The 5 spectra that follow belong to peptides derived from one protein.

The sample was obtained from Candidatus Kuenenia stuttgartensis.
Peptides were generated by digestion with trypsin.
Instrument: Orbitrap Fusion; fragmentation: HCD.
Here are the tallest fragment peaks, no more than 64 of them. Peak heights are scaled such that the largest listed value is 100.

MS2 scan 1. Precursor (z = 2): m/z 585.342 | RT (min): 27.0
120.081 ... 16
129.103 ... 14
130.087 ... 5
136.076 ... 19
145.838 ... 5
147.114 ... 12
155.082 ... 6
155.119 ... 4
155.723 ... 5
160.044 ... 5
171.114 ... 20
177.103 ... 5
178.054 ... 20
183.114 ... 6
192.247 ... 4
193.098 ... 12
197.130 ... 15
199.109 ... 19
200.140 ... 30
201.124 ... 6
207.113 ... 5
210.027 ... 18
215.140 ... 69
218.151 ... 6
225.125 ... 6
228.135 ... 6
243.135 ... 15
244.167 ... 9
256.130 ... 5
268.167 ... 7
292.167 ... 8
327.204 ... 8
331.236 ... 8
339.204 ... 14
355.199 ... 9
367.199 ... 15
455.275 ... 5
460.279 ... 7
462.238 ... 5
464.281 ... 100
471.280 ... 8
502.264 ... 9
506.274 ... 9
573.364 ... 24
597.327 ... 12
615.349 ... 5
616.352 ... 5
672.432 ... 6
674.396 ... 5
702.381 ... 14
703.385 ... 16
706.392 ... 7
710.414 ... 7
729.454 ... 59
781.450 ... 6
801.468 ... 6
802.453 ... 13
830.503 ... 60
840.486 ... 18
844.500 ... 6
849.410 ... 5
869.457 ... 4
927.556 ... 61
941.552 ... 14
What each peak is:
129.103  y1-H2O
130.087  y1-NH3
147.114  y1
171.114  internal-PT-CO
199.109  internal-PT
200.140  y2-H2O
201.124  y2-NH3
215.140  a2
218.151  y2
225.125  b2-H2O
243.135  b2
256.130  internal-PTG
331.236  y3
355.199  internal-PTGV
455.275  y9-H2O²⁺
460.279  y4
464.281  y9²⁺
573.364  y5
597.327  b6
672.432  y6
710.414  b7
729.454  y7
830.503  y8
927.556  y9
Assignment: ELPTGVLELAK [almost certain, 99%]

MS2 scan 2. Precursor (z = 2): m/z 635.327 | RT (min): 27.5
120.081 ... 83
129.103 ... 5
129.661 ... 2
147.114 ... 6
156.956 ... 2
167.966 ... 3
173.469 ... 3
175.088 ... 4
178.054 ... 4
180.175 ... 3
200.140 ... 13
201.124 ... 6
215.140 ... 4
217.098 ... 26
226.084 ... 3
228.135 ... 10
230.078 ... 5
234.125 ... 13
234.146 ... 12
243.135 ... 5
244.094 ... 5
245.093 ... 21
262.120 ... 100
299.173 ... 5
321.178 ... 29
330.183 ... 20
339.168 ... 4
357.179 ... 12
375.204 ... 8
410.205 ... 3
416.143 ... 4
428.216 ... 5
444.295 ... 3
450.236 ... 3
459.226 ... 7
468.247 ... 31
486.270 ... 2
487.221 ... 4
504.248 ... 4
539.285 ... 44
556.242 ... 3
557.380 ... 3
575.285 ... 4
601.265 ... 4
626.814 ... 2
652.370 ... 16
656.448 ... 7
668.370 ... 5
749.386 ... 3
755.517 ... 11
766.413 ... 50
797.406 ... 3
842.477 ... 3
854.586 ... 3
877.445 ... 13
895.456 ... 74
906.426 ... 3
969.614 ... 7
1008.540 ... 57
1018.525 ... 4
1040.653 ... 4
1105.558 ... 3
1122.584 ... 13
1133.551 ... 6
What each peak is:
120.081  immonium F
129.103  y1-H2O
147.114  y1
200.140  internal-NI-CO
215.140  internal-IE-CO
226.084  internal-EN-H2O
228.135  internal-NI
234.125  a2
234.146  y2
243.135  internal-IE
244.094  internal-EN
245.093  b2-NH3
262.120  b2
299.173  internal-NIA
321.178  y3
339.168  internal-NIE-H2O
357.179  internal-NIE
375.204  b3
428.216  internal-ENIA
450.236  y4-H2O
468.247  y4
487.221  b4-NH3
504.248  b4
539.285  y5
601.265  b5-NH3
626.814  parent-NH3²⁺
652.370  y6
749.386  y7-NH3
766.413  y7
877.445  y8-H2O
895.456  y8
1008.540  y9
1105.558  y10-NH3
1122.584  y10
Assignment: FNIENIAFSSK [almost certain, 99%]

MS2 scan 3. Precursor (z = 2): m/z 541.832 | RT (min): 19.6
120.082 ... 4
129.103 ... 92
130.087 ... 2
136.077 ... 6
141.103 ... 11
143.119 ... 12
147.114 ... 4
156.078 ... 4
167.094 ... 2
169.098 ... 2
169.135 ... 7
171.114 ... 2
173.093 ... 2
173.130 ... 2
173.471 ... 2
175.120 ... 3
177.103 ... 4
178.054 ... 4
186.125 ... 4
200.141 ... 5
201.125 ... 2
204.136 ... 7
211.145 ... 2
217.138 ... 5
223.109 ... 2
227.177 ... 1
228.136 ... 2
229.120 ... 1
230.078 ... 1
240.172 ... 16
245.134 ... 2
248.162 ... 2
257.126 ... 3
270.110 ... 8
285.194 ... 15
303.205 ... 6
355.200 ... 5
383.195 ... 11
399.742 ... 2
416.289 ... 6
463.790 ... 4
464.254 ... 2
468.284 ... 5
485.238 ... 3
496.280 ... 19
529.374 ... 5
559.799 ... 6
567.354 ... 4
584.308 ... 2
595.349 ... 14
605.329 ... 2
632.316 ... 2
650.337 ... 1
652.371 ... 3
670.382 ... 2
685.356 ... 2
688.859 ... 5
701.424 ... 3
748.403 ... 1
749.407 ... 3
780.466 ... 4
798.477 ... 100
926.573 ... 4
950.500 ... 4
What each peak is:
129.103  a1
130.087  y1-NH3
147.114  y1
186.125  y2-H2O
201.125  internal-DI-CO
204.136  y2
227.177  internal-IL
229.120  internal-DI
270.110  internal-PGD
285.194  b2
303.205  y3
383.195  internal-PGDI
399.742  y8²⁺
416.289  y4
463.790  y9²⁺
496.280  internal-PGDIL
529.374  y5
595.349  internal-PGDILV
701.424  y7
780.466  b7
798.477  y8
926.573  y9
Assignment: [Carbamidomethyl]-VKPGDILVGK [highly likely, 90%]

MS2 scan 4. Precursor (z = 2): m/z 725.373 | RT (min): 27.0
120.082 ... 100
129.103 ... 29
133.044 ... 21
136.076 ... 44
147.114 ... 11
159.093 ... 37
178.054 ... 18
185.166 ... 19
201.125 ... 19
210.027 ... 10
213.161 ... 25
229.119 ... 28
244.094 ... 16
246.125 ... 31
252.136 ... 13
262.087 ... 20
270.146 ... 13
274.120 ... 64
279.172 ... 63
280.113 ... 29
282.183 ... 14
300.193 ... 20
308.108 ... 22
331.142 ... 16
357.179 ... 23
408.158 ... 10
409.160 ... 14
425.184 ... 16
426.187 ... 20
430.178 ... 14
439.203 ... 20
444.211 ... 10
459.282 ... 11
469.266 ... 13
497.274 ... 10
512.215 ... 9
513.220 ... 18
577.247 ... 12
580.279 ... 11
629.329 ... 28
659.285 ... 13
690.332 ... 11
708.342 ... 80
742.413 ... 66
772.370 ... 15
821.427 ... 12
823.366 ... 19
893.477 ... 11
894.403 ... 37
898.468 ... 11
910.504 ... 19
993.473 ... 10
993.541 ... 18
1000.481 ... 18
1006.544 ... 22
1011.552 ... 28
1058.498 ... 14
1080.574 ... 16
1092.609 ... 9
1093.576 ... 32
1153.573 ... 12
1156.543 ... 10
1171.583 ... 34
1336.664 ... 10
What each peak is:
120.082  immonium F
133.044  immonium C(cam)
201.125  a2
229.119  b2
244.094  internal-DQ
252.136  internal-PAT-H2O
262.087  internal-TC[Carbamidomethyl]
270.146  internal-PAT
279.172  y2
280.113  internal-C[Carbamidomethyl]F-CO
282.183  internal-LPA
308.108  internal-C[Carbamidomethyl]F
357.179  b3
409.160  internal-TC[Carbamidomethyl]F
430.178  internal-PATC[Carbamidomethyl]
439.203  y3
444.211  b4
497.274  b10-H2O²⁺
577.247  internal-PATC[Carbamidomethyl]F
629.329  b6
690.332  y6-H2O
708.342  y6
742.413  b7
821.427  y7
893.477  b9-NH3
910.504  b9
993.541  b10-H2O
1006.544  y9
1011.552  b10
1093.576  y10
1153.573  b11-H2O
1171.583  b11
1336.664  y12
Assignment: IDQSGKLPATC[Carbamidomethyl]FL [almost certain, 99%]

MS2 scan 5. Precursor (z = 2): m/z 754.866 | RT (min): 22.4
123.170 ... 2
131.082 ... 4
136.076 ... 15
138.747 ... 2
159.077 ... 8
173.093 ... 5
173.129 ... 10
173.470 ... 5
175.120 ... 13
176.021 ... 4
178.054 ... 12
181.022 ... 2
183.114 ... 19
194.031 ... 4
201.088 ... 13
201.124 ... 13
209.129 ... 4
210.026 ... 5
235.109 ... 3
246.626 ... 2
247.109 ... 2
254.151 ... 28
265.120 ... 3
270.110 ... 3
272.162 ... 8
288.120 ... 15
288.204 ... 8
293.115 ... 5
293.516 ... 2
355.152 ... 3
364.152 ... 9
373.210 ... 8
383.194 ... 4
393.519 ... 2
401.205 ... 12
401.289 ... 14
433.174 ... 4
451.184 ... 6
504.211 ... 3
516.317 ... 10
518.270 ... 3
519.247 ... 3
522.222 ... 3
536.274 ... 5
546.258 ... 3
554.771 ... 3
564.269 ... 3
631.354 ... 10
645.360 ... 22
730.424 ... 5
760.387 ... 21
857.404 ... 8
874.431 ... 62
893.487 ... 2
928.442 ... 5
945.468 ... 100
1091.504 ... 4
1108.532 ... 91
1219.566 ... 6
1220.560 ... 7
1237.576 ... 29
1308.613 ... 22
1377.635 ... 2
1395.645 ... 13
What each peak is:
131.082  internal-SA-CO
136.076  immonium Y
159.077  internal-SA
173.093  internal-AE-CO
173.129  a2
175.120  y1
183.114  b2-H2O
201.088  internal-AE
201.124  b2
235.109  internal-YA
254.151  b3-H2O
265.120  internal-EY-CO
270.110  internal-SAE-H2O
272.162  b3
288.120  internal-SAE
288.204  y2
293.115  internal-EY
364.152  internal-AEY
373.210  a4
383.194  b4-H2O
401.205  b4
401.289  y3
451.184  internal-SAEY
516.317  y4
536.274  a5
546.258  b5-H2O
554.771  y9²⁺
564.269  b5
645.360  y5
760.387  y6
857.404  y7-NH3
874.431  y7
928.442  y8-NH3
945.468  y8
1091.504  y9-NH3
1108.532  y9
1219.566  y10-H2O
1220.560  y10-NH3
1237.576  y10
1308.613  y11
1377.635  y12-H2O
1395.645  y12
Assignment: LSAEYANDEDIIR [almost certain, 99%]

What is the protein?
DNA-directed RNA polymerase subunit beta (rpoB, Q1Q128, Kuenenia stuttgartiensis).

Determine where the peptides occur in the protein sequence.
IDQSGKLPATCFL (179-191), LSAEYANDEDIIR (194-206), VKPGDILVGK (798-807), FNIENIAFSSK (930-940), ELPTGVLELAK (976-986).

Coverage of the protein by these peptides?
58 of 1230 amino acid residues (5%).